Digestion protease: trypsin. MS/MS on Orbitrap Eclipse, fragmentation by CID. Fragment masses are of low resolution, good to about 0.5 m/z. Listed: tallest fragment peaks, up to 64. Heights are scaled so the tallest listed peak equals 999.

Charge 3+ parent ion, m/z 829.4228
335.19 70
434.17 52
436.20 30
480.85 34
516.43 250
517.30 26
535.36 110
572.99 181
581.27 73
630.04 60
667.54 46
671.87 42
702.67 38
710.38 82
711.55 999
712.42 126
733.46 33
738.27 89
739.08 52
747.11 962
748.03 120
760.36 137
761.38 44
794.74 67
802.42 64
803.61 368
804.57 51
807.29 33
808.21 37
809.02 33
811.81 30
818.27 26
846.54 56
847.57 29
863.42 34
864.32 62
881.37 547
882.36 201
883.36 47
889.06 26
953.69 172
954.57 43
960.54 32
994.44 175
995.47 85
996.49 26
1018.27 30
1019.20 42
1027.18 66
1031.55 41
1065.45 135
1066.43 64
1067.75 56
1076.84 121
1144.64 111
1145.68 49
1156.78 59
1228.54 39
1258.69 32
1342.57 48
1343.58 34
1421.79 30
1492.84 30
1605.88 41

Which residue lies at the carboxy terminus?
Arginine, symbol R.

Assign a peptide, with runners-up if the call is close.
[+304.2071]-MVPTINAINYALGNEM[+15.9949]VC[+57.0215]R
Assignment confidence: confident, 99%

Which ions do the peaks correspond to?
711.55: b10²⁺
747.11: b11²⁺
881.37: y7
803.61: b12²⁺
516.43: b7²⁺
882.36: y7 13C
572.99: b8²⁺
994.44: y8
953.69: b15²⁺
1065.45: y9
1076.84: b17²⁺
1144.64: b8
535.36: b2
738.27: b11-H2O²⁺ or b11-NH3²⁺
995.47: y8 13C
710.38: y5
581.27: y4
335.19: y2
1027.18: b16²⁺
1066.43: y9 13C
864.32: y7-NH3
630.04: b9²⁺
1156.78: b18²⁺
846.54: b5
1067.75: b17-H2O²⁺
434.17: y3
1145.68: b8 13C
1342.57: y11
671.87: y11²⁺
1605.88: b12
1031.55: b7
1228.54: y10
863.42: y7-H2O
1343.58: y11 13C
733.46: b4
807.29: y6-NH3
1258.69: b9
960.54: b6
436.20: b1
1492.84: b11
1421.79: b10
847.57: b5 13C
889.06: b14²⁺

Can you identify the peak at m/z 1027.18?
m/z 1027.18 is identified as b16²⁺, representing the first 16 residues (MVPTINAINYALGNEM), charge 2+.

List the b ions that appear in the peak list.
b1, b2, b4, b5, b6, b7, b8, b9, b10, b11, b12, b14, b15, b16, b17 and b18.

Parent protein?
RPE-retinal G protein-coupled receptor (RGR, P47804), residues 256 to 274.

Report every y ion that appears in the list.
y2, y3, y4, y5, y7, y8, y9, y10 and y11.